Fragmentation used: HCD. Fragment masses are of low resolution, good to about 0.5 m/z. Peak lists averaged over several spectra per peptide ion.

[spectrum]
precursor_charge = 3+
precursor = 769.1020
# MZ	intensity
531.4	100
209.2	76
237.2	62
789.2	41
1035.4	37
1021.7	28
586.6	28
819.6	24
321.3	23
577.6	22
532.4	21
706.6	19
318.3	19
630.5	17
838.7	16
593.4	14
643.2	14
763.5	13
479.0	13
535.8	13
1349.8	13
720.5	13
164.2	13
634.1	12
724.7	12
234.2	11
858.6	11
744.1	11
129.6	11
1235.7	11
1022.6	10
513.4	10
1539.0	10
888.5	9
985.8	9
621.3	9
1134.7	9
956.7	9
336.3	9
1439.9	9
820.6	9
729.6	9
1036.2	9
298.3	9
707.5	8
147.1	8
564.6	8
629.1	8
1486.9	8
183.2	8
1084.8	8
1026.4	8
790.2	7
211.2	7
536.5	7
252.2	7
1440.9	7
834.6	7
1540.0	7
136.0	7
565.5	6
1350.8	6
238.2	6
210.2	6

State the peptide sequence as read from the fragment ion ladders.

Precursor m/z 769.1020, charge 3+, neutral mass 2304.284 Da.

y series, reading in from the C-terminus, initial value water plus a proton (19.018):
y1 147.1: +128.1 = K/Q
y2 234.2: +87.1 = S
y3 321.3: +87.1 = S
y5 531.4: +210.1 = tentatively L/I + P, order unknown
y6 630.5: +99.1 = V
y7 729.6: +99.1 = V
y8 858.6: +129.0 = E
y9 1021.7: +163.1 = Y
y10 1134.7: +113.0 = L/I
y11 1235.7: +101.0 = T
y12 1349.8: +114.1 = N
y13 1486.9: +137.1 = H
Going from the last y ion to the whole peptide (MH+): 818.4 = a stretch that the mass alone does not identify

From a start of one proton (1.007), the b ions read from the N-terminal end:
b2 237.2: +236.2 = tentatively H + V, order unknown
b3 336.3: +99.1 = V
b? 593.4: +257.1 = tentatively A + W, or E + K/Q, or R + T, order unknown
b? 706.6: +113.2 = L/I
b? 819.6: +113.0 = L/I
b? 956.7: +137.1 = H

Putting the steps together: <236.2>V<257.1>LLHNTLYEVV<210.1>SS(K/Q). This is not a full sequence. L is written for L/I.

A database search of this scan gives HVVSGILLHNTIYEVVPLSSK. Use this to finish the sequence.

- HV: calculated 236.127, observed 236.2
- SGI: calculated 257.138, observed 257.1
- PL: calculated 210.137, observed 210.1
Its calculated mass is 2304.284 Da, and the precursor gives 2304.284.

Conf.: confident, 99%
Identified fragments:
- immonium Y, 136.0
- y1, 147.1
- a2, 209.2
- y2, 234.2
- b2, 237.2
- b3-H2O, 318.3
- y3, 321.3
- b3, 336.3
- b9^2, 479.0
- y5-H2O, 513.4
- y5, 531.4
- y5 13C, 532.4
- b10^2, 535.8
- b11-H2O^2, 577.6
- b11^2, 586.6
- b6, 593.4
- y6, 630.5
- b12-H2O^2, 634.1
- b12^2, 643.2
- b7, 706.6
- b7 13C, 707.5
- b20^3, 720.5
- b13^2, 724.7
- y7, 729.6
- y13^2, 744.1
- parent-H2O^3, 763.5
- b14^2, 789.2
- b8, 819.6
- b8 13C, 820.6
- b15^2, 838.7
- y8, 858.6
- b9, 956.7
- y18^2, 985.8
- y9, 1021.7
- y9 13C, 1022.6
- y19-H2O^2, 1026.4
- y19^2, 1035.4
- y20^2, 1084.8
- y10, 1134.7
- y11, 1235.7
- y12, 1349.8
- y12 13C, 1350.8
- y13, 1486.9